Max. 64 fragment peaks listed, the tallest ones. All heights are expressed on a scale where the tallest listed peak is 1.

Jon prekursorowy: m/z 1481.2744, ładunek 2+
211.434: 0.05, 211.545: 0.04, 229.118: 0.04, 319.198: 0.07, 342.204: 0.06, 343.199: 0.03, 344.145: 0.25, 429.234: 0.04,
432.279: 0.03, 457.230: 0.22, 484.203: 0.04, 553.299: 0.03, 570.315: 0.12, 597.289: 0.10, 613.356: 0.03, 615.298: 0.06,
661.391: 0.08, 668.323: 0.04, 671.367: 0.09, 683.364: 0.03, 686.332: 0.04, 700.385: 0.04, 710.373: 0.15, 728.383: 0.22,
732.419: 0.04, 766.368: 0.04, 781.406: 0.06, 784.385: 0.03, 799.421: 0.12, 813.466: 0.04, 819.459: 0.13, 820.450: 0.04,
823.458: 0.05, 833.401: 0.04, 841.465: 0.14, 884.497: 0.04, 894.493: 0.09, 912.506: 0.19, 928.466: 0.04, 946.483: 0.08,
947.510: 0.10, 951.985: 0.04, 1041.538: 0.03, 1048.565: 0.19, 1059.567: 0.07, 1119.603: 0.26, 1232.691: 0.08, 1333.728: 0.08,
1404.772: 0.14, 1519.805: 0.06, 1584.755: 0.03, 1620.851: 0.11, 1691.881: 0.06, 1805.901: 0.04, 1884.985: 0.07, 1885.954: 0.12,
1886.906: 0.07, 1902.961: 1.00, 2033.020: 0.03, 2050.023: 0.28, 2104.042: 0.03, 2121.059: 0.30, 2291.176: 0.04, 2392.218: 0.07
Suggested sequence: DLDLITGIAFPNATDATIATQSATQITAK
Certainty: almost certain
Other possibilities: n/a
Formula: C129H213N33O46; Calculated monoisotopic mass: 2960.5342 Da; Cleavages seen: 24 of 28; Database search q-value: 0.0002; Precursor neutral mass: 2960.534 Da
Ions assigned: 229.118 b2; 319.198 y3; 342.204 internal LDL; 343.199 internal TQI; 344.145 b3; 429.234 a4; 432.279 y4; 457.230 b4; 570.315 b5; 661.391 y6; 671.367 b6; 700.385 a7; 710.373 b7-H2O; 728.383 b7; 732.419 y7; 819.459 y8; 823.458 b8-H2O; 841.465 b8; 894.493 b9-H2O; 912.506 b9; 947.510 y9; 951.985 y19^2+; 1048.565 y10; 1059.567 b10; 1119.603 y11; 1232.691 y12; 1333.728 y13; 1404.772 y14; 1519.805 y15; 1620.851 y16; 1691.881 y17; 1805.901 y18; 1884.985 y19-H2O; 1885.954 y19-NH3; 1902.961 y19; 2033.020 y20-NH3; 2050.023 y20; 2104.042 y21-NH3; 2121.059 y21; 2291.176 y23; 2392.218 y24

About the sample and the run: The sample was sourced from Segatella baroniae B14. Digest: trypsin. Instrument used: Q Exactive HF. Fragmentation used: HCD.